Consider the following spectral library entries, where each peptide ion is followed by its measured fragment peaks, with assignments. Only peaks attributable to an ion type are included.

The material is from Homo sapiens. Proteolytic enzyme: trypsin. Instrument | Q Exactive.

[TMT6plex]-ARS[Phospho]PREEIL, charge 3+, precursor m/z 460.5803
230.170, 100 = whole tag
263.668, 52 = b3-H3PO4 2+
229.158, 44 = b2 2+
132.102, 27 = y1
519.288, 26 = b7-H3PO4 2+
512.245, 22 = internal-PREE
526.330, 18 = b3-H3PO4
756.424, 17 = y6
112.087, 16 = imm R-NH3
312.657, 16 = b3 2+
301.207, 14 = b1
Probability: 99%

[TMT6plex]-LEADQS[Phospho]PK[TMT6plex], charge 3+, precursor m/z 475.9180
230.170, 100 = whole tag
376.275, 88 = y1
472.295, 61 = b2
658.359, 36 = b4
473.328, 32 = y2
343.253, 32 = b1
543.332, 22 = b3
315.258, 18 = a1
444.301, 15 = a2
237.167, 14 = y2 2+
515.339, 8 = a3
542.349, 7 = y3-H3PO4
Probability: 99%